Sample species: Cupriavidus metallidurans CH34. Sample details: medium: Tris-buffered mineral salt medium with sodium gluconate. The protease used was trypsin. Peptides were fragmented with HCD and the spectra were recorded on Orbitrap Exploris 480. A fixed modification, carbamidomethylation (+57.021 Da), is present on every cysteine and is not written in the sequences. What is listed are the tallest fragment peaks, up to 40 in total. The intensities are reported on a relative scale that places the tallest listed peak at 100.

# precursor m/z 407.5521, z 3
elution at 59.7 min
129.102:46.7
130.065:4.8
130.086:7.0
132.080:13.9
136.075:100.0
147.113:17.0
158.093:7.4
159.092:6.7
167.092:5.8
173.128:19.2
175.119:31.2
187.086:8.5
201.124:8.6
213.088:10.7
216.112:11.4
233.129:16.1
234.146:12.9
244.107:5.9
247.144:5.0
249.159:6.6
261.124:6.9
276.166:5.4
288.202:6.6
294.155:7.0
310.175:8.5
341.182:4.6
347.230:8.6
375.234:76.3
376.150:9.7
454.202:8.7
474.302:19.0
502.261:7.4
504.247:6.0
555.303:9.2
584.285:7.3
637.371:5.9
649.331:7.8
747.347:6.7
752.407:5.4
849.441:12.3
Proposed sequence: GWKPDYVSIR (confidence 0.99)
Elemental formula: C57H85N15O15; Monoisotopic mass: 1219.6350 Da; Matched intensity: 62%; Bonds covered: 7 of 9; Source protein: Pantothenate synthetase (panC, Q1LJM9); Precursor neutral mass: 1219.634 Da; Residues the ladder does not order: G1-W2, P4-D5
Peak identities:
m/z 136.08: Imm-Y
m/z 375.23: y3
m/z 175.12: y1
m/z 173.13: internal SI-28
m/z 474.30: y4
m/z 849.44: y7
m/z 216.11: a2
m/z 213.09: internal PD
m/z 376.15: internal PDY
m/z 201.12: internal SI
m/z 158.09: y1-17
m/z 584.29: b5
m/z 159.09: Imm-W
m/z 747.35: b6
m/z 288.20: y2
m/z 504.25: internal KPDY
m/z 244.11: b2
m/z 637.37: y5
m/z 341.18: internal KPD